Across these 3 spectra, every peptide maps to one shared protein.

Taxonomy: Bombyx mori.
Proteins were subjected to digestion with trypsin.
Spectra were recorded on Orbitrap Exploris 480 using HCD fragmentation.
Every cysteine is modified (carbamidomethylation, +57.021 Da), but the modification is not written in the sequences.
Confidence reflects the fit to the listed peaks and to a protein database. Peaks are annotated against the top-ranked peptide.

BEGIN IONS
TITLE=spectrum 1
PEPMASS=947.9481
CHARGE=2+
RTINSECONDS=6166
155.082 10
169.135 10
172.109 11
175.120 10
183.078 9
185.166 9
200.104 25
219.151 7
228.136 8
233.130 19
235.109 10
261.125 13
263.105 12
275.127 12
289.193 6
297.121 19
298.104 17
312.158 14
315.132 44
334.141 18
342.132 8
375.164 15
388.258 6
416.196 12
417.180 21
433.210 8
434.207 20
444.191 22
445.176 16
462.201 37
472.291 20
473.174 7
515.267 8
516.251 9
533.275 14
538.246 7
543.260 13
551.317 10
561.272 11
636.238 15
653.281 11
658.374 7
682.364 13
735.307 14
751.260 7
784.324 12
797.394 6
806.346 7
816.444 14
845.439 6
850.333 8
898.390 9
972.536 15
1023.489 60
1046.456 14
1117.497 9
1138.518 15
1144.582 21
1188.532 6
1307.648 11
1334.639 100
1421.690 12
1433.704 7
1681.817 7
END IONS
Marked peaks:
y(4)+	388.258
y(6)+	682.364
y(7)+	797.394
y(9)+	1023.489
y(10)+	1138.518
y(12)+	1334.639
y(13)+	1433.704
b(2)+	200.104
b(3)+	315.132
b(4)+	462.201
b(5)+	561.272
b(2)-NH3+	183.078
b(3)-H2O+	297.121
b(3)-NH3+	298.104
b(4)-H2O+	444.191
b(4)-NH3+	445.176
b(5)-H2O+	543.260
a(2)+	172.109
a(4)+	434.207
a(5)+	533.275
DF-CO internal	235.109
DF internal	263.105
PVD internal	312.158
ADF internal	334.141
DPE internal	342.132
ADFV internal	433.210
PEDM internal	473.174
PEDMY internal	636.238
PVDPED internal	653.281
PEDMYV internal	735.307
Peptide call: QADFVPVDPEDMYVAAK [highly likely]

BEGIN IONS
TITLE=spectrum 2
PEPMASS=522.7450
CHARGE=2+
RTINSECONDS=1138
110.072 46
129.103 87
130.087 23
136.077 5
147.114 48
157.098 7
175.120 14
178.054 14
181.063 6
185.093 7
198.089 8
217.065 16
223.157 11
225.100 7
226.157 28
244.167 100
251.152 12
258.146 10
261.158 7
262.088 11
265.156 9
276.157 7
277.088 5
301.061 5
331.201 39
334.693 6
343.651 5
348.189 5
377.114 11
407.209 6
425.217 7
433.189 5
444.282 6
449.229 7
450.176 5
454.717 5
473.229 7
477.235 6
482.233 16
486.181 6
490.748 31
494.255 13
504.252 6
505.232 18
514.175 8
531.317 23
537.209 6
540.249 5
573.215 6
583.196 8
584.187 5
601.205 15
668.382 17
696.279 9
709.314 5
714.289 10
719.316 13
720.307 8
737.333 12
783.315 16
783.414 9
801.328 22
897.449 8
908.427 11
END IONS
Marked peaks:
y(1)+	147.114
y(2)+	244.167
y(3)+	331.201
y(4)+	444.282
y(5)+	531.317
y(6)+	668.382
y(6)++	334.693
y(8)+	897.449
y(8)++	449.229
b(2)+	262.088
b(3)+	377.114
b(4)+	514.175
b(5)+	601.205
b(6)+	714.289
b(7)+	801.328
y(1)-H2O+	129.103
y(1)-NH3+	130.087
y(2)-H2O+	226.157
b(2)-CH4SO+	198.089
b(4)-CH4SO+	450.176
b(5)-CH4SO+	537.209
b(5)-H2O+	583.196
b(6)-H2O+	696.279
b(7)-H2O+	783.315
a(4)+	486.181
a(5)+	573.215
prec-CH4SO++	490.748
SP-CO internal	157.098
SP internal	185.093
HS internal	225.100
HSIS internal	425.217
imm(H)	110.072
Peptide call: M[Oxidation]NDHSISPK [almost certain]

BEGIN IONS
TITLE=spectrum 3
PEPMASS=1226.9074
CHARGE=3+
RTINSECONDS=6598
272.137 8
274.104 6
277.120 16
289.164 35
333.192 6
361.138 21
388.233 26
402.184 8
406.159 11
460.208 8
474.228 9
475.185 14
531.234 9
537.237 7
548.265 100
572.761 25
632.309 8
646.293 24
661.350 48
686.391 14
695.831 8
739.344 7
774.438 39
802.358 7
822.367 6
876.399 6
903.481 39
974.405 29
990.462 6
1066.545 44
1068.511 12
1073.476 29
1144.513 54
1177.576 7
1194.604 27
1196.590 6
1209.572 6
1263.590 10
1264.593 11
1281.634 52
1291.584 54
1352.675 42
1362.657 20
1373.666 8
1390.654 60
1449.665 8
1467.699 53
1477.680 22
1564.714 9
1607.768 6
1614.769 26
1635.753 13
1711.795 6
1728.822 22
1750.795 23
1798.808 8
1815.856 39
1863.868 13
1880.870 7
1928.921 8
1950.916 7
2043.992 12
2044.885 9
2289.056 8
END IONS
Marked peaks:
y(2)+	289.164
y(3)+	388.233
y(4)+	548.265
y(5)+	661.350
y(6)+	774.438
y(7)+	903.481
y(8)+	1066.545
y(9)+	1194.604
y(10)+	1281.634
y(11)+	1352.675
y(12)+	1467.699
y(13)+	1614.769
y(14)+	1728.822
y(15)+	1815.856
y(16)+	1928.921
y(20)+	2289.056
b(3)+	402.184
b(6)+	802.358
b(8)+	974.405
b(9)+	1073.476
b(9)++	537.237
b(10)+	1144.513
b(10)++	572.761
b(11)+	1291.584
b(11)++	646.293
b(12)+	1390.654
b(12)++	695.831
b(13)+	1477.680
b(13)++	739.344
b(14)+	1564.714
b(15)+	1635.753
b(16)+	1750.795
b(17)+	1863.868
b(18)+	1950.916
y(2)-NH3+	272.137
y(4)-NH3+	531.234
y(9)-NH3+	1177.576
y(10)-H2O++	632.309
y(14)-NH3+	1711.795
y(15)-NH3+	1798.808
a(11)+	1263.590
a(12)+	1362.657
a(15)+	1607.768
SAD internal	274.104
SSAD internal	361.138
a(11)+ 13C	1264.593
Peptide call: CLQEDRGDVAFVSSADLSNFDASQYELLCVNR [almost certain]

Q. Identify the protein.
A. Transferrin (692564, O97158).

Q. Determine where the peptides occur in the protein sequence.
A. QADFVPVDPEDMYVAAK (68-84), MNDHSISPK (158-166), CLQEDRGDVAFVSSADLSNFDASQYELLCVNR (551-582).

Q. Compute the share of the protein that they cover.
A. Together they cover 58 out of 681 residues (9%).